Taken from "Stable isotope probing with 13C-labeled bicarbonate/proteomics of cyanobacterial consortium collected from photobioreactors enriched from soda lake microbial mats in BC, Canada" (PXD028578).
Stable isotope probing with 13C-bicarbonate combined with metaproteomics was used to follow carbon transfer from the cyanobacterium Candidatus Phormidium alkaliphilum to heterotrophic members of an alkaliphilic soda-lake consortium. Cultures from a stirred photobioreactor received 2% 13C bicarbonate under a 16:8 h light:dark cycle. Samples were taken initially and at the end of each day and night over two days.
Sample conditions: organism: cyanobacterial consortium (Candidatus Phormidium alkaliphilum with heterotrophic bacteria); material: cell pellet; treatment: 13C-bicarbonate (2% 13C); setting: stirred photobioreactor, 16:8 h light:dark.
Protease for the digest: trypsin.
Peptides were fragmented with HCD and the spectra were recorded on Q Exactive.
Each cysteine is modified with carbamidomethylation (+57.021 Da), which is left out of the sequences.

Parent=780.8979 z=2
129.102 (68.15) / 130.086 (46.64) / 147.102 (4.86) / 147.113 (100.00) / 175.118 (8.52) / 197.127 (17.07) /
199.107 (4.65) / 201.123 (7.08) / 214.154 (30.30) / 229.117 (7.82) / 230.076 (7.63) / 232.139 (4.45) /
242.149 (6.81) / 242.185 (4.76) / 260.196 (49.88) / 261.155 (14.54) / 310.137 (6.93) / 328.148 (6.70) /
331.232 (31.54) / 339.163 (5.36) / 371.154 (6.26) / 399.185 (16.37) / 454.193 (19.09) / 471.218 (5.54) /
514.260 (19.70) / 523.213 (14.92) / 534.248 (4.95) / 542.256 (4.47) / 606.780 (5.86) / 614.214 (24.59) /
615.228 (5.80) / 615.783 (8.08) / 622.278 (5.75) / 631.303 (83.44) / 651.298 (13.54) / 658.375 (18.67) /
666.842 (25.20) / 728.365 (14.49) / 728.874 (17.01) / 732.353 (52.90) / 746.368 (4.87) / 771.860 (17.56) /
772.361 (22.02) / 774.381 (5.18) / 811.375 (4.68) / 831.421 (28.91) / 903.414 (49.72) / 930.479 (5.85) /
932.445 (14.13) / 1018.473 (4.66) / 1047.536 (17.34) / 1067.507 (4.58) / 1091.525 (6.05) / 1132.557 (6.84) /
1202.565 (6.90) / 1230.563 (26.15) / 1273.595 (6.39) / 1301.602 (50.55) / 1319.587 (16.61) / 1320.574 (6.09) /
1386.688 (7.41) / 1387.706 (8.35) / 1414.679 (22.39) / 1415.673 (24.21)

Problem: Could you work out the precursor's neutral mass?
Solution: Take the m/z, subtract 1.00728, multiply what remains by 2, and you get 1559.781 Da.

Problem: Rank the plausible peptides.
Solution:
#1 VEERPYEPTEALK (99%)

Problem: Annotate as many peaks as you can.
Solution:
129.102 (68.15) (y1-H2O) / 130.086 (46.64) (y1-NH3) / 147.102 (4.86) (?) / 147.113 (100.00) (y1) / 175.118 (8.52) (?) / 197.127 (17.07) (?) /
199.107 (4.65) (int. PT) / 201.123 (7.08) (a2) / 214.154 (30.30) (?) / 229.117 (7.82) (b2) / 230.076 (7.63) (?) / 232.139 (4.45) (?) /
242.149 (6.81) (?) / 242.185 (4.76) (y2-H2O) / 260.196 (49.88) (y2) / 261.155 (14.54) (?) / 310.137 (6.93) (int. EPT-H2O) / 328.148 (6.70) (int. EPT) /
331.232 (31.54) (y3) / 339.163 (5.36) (?) / 371.154 (6.26) (?) / 399.185 (16.37) (int. PTEA) / 454.193 (19.09) (?) / 471.218 (5.54) (?) /
514.260 (19.70) (b4) / 523.213 (14.92) (?) / 534.248 (4.95) (?) / 542.256 (4.47) (b9-H2O++) / 606.780 (5.86) (b10-H2O++) / 614.214 (24.59) (?) /
615.228 (5.80) (?) / 615.783 (8.08) (b10++) / 622.278 (5.75) (?) / 631.303 (83.44) (?) / 651.298 (13.54) (b11++) / 658.375 (18.67) (y6) /
666.842 (25.20) (y11++) / 728.365 (14.49) (?) / 728.874 (17.01) (?) / 732.353 (52.90) (?) / 746.368 (4.87) (?) / 771.860 (17.56) (?) /
772.361 (22.02) (?) / 774.381 (5.18) (b6) / 811.375 (4.68) (?) / 831.421 (28.91) (?) / 903.414 (49.72) (b7) / 930.479 (5.85) (?) /
932.445 (14.13) (?) / 1018.473 (4.66) (?) / 1047.536 (17.34) (y9) / 1067.507 (4.58) (?) / 1091.525 (6.05) (?) / 1132.557 (6.84) (?) /
1202.565 (6.90) (a10) / 1230.563 (26.15) (b10) / 1273.595 (6.39) (a11) / 1301.602 (50.55) (b11) / 1319.587 (16.61) (?) / 1320.574 (6.09) (?) /
1386.688 (7.41) (a12) / 1387.706 (8.35) (?) / 1414.679 (22.39) (b12) / 1415.673 (24.21) (b12 13C)

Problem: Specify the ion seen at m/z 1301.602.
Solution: The peak at m/z 1301.602 belongs to b11, i.e. the first 11 residues (VEERPYEPTEA), charge 1+.

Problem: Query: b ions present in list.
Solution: b2, b4, b6, b7, b10, b11 and b12.

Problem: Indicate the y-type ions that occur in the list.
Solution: y1, y2, y3, y6, y9 and y11.